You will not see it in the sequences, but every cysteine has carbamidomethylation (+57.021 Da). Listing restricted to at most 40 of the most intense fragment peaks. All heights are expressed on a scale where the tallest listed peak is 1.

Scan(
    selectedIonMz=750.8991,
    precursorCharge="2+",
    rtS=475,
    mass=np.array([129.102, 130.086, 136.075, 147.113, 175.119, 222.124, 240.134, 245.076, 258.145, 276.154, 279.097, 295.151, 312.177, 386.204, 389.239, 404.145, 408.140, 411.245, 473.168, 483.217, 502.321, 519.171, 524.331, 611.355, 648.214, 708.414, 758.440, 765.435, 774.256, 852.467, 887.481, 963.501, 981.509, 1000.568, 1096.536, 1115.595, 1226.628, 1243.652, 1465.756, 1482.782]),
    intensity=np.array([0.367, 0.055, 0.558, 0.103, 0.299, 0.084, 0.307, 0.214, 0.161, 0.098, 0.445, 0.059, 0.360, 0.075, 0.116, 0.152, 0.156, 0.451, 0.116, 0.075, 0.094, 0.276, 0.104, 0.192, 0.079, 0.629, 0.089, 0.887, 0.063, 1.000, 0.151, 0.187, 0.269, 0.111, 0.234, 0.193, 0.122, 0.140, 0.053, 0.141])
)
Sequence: EKQDLEQQLLEK, probability 60%; alternatively EKQDLEQQLIEK, probability 35%
Observed mass: 1499.784 Da
Ion assignments under the best match: 129.102 (y1-H2O+) | 240.134 (b2-H2O+) | 1115.595 (y9+) | 258.145 (b2+) | 887.481 (y7+) | 1243.652 (y10+) | 1226.628 (y10-NH3+) | 389.239 (y3+) | 1000.568 (y8+) | 147.113 (y1+) | 276.154 (y2+) | 502.321 (y4+) | 758.440 (y6+) | 386.204 (b3+) | 483.217 (b4-H2O+) | 130.086 (y1-NH3+)

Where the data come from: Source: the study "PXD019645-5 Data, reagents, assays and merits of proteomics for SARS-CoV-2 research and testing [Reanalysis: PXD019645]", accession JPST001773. The sample was digested using trypsin. Recorded on Orbitrap Fusion Lumos.